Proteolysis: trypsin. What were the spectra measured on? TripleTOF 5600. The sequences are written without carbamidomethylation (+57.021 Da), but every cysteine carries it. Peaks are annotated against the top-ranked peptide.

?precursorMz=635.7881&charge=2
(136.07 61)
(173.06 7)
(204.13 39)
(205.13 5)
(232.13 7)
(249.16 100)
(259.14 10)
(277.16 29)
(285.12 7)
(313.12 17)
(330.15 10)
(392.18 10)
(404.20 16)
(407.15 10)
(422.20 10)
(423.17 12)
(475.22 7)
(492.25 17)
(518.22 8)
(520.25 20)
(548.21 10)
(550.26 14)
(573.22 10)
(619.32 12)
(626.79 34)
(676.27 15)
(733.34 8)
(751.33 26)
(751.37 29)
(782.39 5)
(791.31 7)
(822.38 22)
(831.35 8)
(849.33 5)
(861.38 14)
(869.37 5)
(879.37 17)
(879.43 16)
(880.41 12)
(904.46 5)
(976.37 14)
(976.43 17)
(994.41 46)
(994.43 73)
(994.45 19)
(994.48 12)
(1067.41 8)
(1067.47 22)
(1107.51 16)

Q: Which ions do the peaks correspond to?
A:
* 204.13 = y2 +GK
* 422.20 = y3 +W(diox)
* 550.26 = y5 +GA
* 751.33 = y7 +SN
* 822.38 = y8 +A
* 994.43 = y10 +DG
* 1107.51 = y11 +L
* 392.18 = b3 +YLD
* 520.25 = b5 +GA
* 861.38 = y9-H2O
* 976.43 = y10-H2O
* 259.14 = b2-H2O
* 831.35 = b9-H2O
* 249.16 = a2
* 626.79 = prec-H2O++
* 173.06 = internal-DG
* 136.07 = Imm-Y

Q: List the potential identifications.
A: YLDGASNGAW(diox)GK (strong)

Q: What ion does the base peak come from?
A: m/z 249.16: a2, the first 2 residues (YL), charge 1+, minus CO.

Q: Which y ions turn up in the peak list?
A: y2, y3, y5, y7, y8, y10 and y11.

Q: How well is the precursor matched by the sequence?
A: Calculated m/z 635.7886 implies an error of -0.7 ppm.

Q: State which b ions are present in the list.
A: b3 and b5.